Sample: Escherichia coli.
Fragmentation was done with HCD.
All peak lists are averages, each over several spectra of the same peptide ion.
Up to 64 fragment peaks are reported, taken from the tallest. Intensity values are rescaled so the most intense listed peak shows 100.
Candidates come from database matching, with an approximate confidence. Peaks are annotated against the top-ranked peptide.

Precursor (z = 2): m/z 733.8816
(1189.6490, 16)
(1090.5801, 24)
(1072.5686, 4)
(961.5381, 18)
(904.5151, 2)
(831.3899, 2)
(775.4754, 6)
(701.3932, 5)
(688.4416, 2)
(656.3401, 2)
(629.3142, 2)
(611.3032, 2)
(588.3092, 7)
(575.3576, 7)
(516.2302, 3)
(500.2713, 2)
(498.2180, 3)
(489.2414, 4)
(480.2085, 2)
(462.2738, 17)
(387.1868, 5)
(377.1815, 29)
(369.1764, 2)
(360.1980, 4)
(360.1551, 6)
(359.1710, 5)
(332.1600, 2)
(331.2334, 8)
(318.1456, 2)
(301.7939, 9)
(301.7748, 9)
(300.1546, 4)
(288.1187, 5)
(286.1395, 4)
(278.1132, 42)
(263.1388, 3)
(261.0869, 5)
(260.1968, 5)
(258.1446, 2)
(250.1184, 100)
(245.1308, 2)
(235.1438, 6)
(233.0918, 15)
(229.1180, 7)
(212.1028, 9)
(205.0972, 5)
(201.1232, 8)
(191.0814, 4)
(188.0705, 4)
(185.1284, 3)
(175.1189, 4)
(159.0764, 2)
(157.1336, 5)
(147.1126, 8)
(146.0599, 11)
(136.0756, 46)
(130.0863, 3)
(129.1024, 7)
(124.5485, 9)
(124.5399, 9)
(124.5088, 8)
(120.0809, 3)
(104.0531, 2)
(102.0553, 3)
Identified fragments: y1+ at 147.1126, y2+ at 260.1968, y3+ at 331.2334, y4+ at 462.2738, y5+ at 575.3576, y6+ at 688.4416, y7+ at 775.4754, y8+ at 904.5151, y9+ at 961.5381, y10+ at 1090.5801, y11+ at 1189.6490, b2+ at 278.1132, b3+ at 377.1815, y1-H2O+ at 129.1024, y1-NH3+ at 130.0863, y10-H2O+ at 1072.5686, b2-NH3+ at 261.0869, b3-H2O+ at 359.1710, b3-NH3+ at 360.1551, a2+ at 250.1184, internal AL-CO at 157.1336, internal AL at 185.1284, internal SL at 201.1232, internal VE at 229.1180, internal YV-CO at 235.1438, internal IM at 245.1308, internal YV at 263.1388, internal VEG at 286.1395, internal GESL at 387.1868, imm. E at 102.0553, imm. M at 104.0531, imm. Y at 136.0756
Candidates, best first:
* NYVEGESLIMALK (prob. 99%)
Mods: none
Chemical formula: C65H107N15O21S
Protein's organism: Escherichia coli
Stretches of unproven order: N1-Y2